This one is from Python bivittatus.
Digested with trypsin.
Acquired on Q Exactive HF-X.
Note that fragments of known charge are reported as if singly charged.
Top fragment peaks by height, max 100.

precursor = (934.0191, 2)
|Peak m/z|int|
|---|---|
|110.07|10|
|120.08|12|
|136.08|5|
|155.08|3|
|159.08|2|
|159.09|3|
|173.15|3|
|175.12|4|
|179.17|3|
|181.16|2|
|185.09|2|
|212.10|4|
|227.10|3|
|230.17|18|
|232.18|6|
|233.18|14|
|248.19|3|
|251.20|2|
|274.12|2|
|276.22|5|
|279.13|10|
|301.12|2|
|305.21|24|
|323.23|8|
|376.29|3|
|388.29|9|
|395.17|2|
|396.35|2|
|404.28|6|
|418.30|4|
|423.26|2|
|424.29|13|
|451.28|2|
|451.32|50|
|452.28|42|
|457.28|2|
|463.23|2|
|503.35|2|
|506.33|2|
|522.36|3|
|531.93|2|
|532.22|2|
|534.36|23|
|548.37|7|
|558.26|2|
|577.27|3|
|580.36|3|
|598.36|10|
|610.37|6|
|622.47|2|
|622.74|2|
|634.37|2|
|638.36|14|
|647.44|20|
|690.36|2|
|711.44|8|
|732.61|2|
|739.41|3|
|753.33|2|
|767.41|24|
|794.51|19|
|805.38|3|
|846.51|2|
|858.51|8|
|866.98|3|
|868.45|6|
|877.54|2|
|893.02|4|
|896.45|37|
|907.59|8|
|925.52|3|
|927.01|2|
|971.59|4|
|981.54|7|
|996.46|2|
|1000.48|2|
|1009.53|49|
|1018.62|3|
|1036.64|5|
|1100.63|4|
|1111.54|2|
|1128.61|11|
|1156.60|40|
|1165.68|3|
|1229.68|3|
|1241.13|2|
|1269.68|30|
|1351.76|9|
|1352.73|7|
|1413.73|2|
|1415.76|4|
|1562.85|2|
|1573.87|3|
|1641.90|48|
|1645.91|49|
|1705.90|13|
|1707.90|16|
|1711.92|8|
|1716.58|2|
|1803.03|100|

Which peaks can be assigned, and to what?
y1 at 451.32, y2 at 598.36, y3 at 711.44, y4 at 858.51, y5 at 971.59, y6 at 1100.63, y7 at 1229.68, y8 at 1415.76, b1 at 452.28, b2 at 638.36, b3 at 767.41, b4 at 896.45, b5 at 1009.53, b6 at 1156.60, b7 at 1269.68, y2-CH4SO at 534.36, y3-CH4SO at 647.44, y4-CH4SO at 794.51, y5-CH4SO at 907.59, y6-CH4SO at 1036.64, y7-CH4SO at 1165.68, y8-CH4SO at 1351.76, b8-CH4SO at 1352.73, a1 at 424.29, a2 at 610.37, a3 at 739.41, a4 at 868.45, a5 at 981.54, a6 at 1128.61, internal-WEEL at 558.26, immonium F at 120.08, immonium W at 159.09, intact tag at 305.21

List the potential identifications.
(+304.21)-FWEELFLM(+15.99)K(+304.21)
ID confidence: 99%

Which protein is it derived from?
UPF0668 protein C10orf76 homolog (LOC103055574, A0A9F2RC15), residues 45 to 53.

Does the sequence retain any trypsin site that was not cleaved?
None present.